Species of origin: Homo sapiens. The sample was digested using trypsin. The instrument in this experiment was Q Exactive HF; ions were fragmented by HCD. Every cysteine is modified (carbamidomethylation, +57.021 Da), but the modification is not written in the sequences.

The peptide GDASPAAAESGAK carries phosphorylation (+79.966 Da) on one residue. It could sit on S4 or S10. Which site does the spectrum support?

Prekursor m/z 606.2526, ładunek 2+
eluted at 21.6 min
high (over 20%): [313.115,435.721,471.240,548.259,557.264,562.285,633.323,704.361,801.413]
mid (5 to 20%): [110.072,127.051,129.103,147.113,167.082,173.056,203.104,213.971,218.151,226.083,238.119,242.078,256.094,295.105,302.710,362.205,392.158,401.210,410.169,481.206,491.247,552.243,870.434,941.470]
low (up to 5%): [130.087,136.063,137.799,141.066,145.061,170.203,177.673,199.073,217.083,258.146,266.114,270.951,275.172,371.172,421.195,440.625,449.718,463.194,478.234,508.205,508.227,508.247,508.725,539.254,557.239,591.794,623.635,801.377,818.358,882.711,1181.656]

The assignment to S4 agrees with y7 at 633.323, y8 at 704.361 and y9 at 801.413, while the assignment to S10 does not. Result: site S4, GDAS[Phospho]PAAAESGAK.

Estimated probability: 0.99
Peak annotations: y1-18 (129.103) | y1-17 (130.087) | a2 (145.061) | y1 (147.113) | b2 (173.056) | ES-18 internal (199.073) | ES internal (217.083) | y2 (218.151) | b3-18 (226.083) | y3-17 (258.146) | y3 (275.172) | b4-98 (313.115) | y4 (362.205) | y9^2 (401.210) | b5-98 (410.169) | y10-98^2 (435.721) | y11-98^2 (471.240) | b6-98 (481.206) | y5 (491.247) | b7-98 (552.243) | p-98^2 (557.264) | y6 (562.285) | y7 (633.323) | y8 (704.361) | y9 (801.413) | y10-98 (870.434) | y11-98 (941.470)